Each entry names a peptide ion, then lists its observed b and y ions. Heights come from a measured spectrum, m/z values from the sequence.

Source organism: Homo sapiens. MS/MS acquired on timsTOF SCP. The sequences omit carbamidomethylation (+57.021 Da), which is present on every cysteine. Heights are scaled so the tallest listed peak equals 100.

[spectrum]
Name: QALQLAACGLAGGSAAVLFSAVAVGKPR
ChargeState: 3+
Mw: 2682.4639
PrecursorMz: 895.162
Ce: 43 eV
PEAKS
<p m="272.172" h="63"/> <y2>
<p m="314.200" h="57"/> <y6^2>
<p m="400.267" h="65"/> <y3>
<p m="441.246" h="64"/> <b4>
<p m="442.769" h="80"/> <y9^2>
<p m="457.288" h="48"/> <y4>
<p m="554.330" h="65"/> <b5>
<p m="556.357" h="69"/> <y5>
<p m="572.846" h="48"/> <y11^2>
<p m="622.380" h="91"/> <y12^2>
<p m="625.367" h="49"/> <b6>
<p m="627.394" h="60"/> <y6>
<p m="696.404" h="73"/> <b7>
<p m="726.462" h="100"/> <y7>
<p m="765.444" h="60"/> <y16^2>
<p m="797.499" h="67"/> <y8>
<p m="829.473" h="77"/> <y18^2>
<p m="856.435" h="54"/> <b8>
<p m="884.531" h="79"/> <y9>
<p m="913.456" h="38"/> <b9>
<p m="1031.600" h="27"/> <y10>
<p m="1065.578" h="56"/> <y23^2>
<p m="1144.684" h="40"/> <y11>
<p m="1385.826" h="35"/> <y14>
<p m="1472.858" h="52"/> <y15>

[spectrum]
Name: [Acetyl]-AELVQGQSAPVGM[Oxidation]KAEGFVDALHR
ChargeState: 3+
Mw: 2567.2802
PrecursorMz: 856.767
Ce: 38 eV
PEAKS
<p m="243.098" h="52"/> <b2>
<p m="312.178" h="14"/> <y2>
<p m="356.182" h="100"/> <b3>
<p m="425.262" h="47"/> <y3>
<p m="455.250" h="78"/> <b4>
<p m="496.299" h="64"/> <y4>
<p m="522.267" h="67"/> <y9^2>
<p m="583.309" h="37"/> <b5>
<p m="611.326" h="41"/> <y5>
<p m="621.833" h="40"/> <y11^2>
<p m="640.330" h="83"/> <b6>
<p m="710.394" h="32"/> <y6>
<p m="723.862" h="77"/> <y13^2>
<p m="768.389" h="9"/> <b7>
<p m="773.396" h="56"/> <y14^2>
<p m="821.922" h="88"/> <y15^2>
<p m="855.421" h="45"/> <b8>
<p m="857.441" h="35"/> <y16^2>
<p m="857.463" h="68"/> <y7>
<p m="900.957" h="39"/> <y17^2>
<p m="914.484" h="10"/> <y8>
<p m="926.458" h="25"/> <b9>
<p m="964.986" h="32"/> <y18^2>
<p m="993.497" h="29"/> <y19^2>
<p m="1057.526" h="68"/> <y20^2>
<p m="1107.060" h="52"/> <y21^2>
<p m="1114.564" h="28"/> <y10>
<p m="1242.659" h="21"/> <y11>

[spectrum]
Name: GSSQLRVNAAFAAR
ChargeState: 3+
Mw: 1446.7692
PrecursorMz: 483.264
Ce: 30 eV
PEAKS
<p m="232.093" h="76"/> <b3>
<p m="246.156" h="36"/> <y2>
<p m="303.672" h="32"/> <y6^2>
<p m="317.193" h="64"/> <y3>
<p m="360.151" h="40"/> <b4>
<p m="457.246" h="43"/> <b9^2>
<p m="464.262" h="73"/> <y4>
<p m="488.278" h="73"/> <y9^2>
<p m="535.299" h="56"/> <y5>
<p m="544.820" h="93"/> <y10^2>
<p m="606.336" h="26"/> <y6>
<p m="608.849" h="7"/> <y11^2>
<p m="629.337" h="52"/> <b6>
<p m="637.336" h="30"/> <b13^2>
<p m="652.365" h="100"/> <y12^2>
<p m="720.379" h="41"/> <y7>
<p m="819.447" h="36"/> <y8>
<p m="842.448" h="30"/> <b8>
<p m="913.485" h="7"/> <b9>

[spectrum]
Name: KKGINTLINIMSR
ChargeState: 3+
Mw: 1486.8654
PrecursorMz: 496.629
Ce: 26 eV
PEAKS
<p m="262.151" h="51"/> <y2>
<p m="393.191" h="23"/> <y3>
<p m="427.303" h="100"/> <b4>
<p m="434.784" h="52"/> <b8^2>
<p m="491.806" h="53"/> <b9^2>
<p m="506.276" h="84"/> <y4>
<p m="541.346" h="33"/> <b5>
<p m="620.318" h="56"/> <y5>
<p m="642.393" h="32"/> <b6>
<p m="733.403" h="49"/> <y6>
<p m="755.477" h="42"/> <b7>
<p m="846.487" h="76"/> <y7>
<p m="868.561" h="18"/> <b8>

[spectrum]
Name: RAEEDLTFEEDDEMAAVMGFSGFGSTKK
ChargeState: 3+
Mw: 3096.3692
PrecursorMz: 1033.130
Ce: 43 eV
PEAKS
<p m="546.254" h="71"/> <b9^2>
<p m="623.318" h="49"/> <y12^2>
<p m="724.399" h="36"/> <y7>
<p m="725.802" h="88"/> <b12^2>
<p m="790.323" h="44"/> <b13^2>
<p m="815.389" h="45"/> <b7>
<p m="855.844" h="49"/> <b14^2>
<p m="891.362" h="61"/> <b15^2>
<p m="926.881" h="100"/> <b16^2>
<p m="962.458" h="36"/> <b8>
<p m="1015.521" h="20"/> <y10>
<p m="1146.561" h="19"/> <y11>

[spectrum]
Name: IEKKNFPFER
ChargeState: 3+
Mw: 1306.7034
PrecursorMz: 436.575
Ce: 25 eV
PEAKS
<p m="243.134" h="49"/> <b2>
<p m="304.162" h="100"/> <y2>
<p m="371.229" h="92"/> <b3>
<p m="451.230" h="87"/> <y3>
<p m="499.324" h="62"/> <b4>
<p m="502.782" h="95"/> <b8^2>
<p m="548.283" h="92"/> <y4>
<p m="597.817" h="13"/> <y9^2>
<p m="613.367" h="66"/> <b5>
<p m="695.351" h="18"/> <y5>
<p m="760.435" h="60"/> <b6>
<p m="809.394" h="56"/> <y6>
<p m="937.489" h="66"/> <y7>

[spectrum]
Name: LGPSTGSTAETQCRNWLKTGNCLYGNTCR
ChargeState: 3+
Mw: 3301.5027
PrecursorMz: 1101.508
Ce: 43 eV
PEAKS
<p m="456.245" h="100"/> <b5>
<p m="607.262" h="70"/> <y5>
<p m="770.325" h="97"/> <y6>
<p m="873.897" h="64"/> <b16^2>
<p m="928.930" h="65"/> <y15^2>
<p m="930.439" h="43"/> <b17^2>
<p m="1266.070" h="50"/> <y20^2>